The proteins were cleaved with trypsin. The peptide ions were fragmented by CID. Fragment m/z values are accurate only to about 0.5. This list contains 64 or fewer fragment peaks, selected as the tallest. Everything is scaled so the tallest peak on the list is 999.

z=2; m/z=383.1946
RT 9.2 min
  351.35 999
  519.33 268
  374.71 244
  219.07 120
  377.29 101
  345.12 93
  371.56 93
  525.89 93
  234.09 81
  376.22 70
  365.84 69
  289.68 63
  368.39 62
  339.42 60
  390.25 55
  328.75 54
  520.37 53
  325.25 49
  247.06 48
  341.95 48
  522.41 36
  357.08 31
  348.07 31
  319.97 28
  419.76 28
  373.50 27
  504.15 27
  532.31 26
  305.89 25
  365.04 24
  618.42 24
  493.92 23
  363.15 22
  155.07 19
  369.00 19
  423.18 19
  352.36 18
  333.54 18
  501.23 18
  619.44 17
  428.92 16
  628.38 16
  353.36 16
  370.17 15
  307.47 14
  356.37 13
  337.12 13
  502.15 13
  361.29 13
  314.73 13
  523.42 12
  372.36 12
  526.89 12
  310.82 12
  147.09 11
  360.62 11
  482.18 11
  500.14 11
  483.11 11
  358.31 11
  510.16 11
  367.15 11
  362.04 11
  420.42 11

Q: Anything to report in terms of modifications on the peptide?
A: Yes, it has oxidation on M1.

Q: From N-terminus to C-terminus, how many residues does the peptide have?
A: 7 residues long.

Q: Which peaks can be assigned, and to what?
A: 234.09: y2, 390.25: y4, 519.33: y5, 618.42: y6, 247.06: b2, 376.22: b3, 532.31: b5, 219.07: a2, 348.07: a3, 520.37: y5 iso1

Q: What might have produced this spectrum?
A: M[Oxidation]VEGVSK
Estimated probability: 0.99
Other contenders: -